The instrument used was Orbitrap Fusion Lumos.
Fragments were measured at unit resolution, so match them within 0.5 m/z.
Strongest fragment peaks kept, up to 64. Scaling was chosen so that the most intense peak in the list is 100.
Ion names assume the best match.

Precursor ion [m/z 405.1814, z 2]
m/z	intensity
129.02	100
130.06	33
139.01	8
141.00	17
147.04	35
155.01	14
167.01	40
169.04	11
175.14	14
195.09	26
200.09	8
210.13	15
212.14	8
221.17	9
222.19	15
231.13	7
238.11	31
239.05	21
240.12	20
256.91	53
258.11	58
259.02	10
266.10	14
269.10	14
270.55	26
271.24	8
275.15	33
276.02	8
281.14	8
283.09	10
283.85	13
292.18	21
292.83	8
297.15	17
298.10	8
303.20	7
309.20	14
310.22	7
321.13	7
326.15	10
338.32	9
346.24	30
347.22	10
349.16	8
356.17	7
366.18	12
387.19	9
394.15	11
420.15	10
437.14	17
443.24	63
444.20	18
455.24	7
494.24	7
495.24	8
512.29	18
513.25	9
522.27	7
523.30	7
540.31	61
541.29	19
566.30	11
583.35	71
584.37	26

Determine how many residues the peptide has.
It has 8 residues.

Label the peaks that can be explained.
{"129.02": "b2", "147.04": "y1", "200.09": "b3", "269.10": "b4-98", "275.15": "y2", "346.24": "y3", "349.16": "b4-18", "366.18": "b5-98", "437.14": "b6-98", "443.24": "y4", "444.20": "y4 iso1", "512.29": "y5-98", "583.35": "y6-98", "584.37": "y6-98 iso1"}

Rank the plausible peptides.
* GAAS(+79.97)PAQK 0.99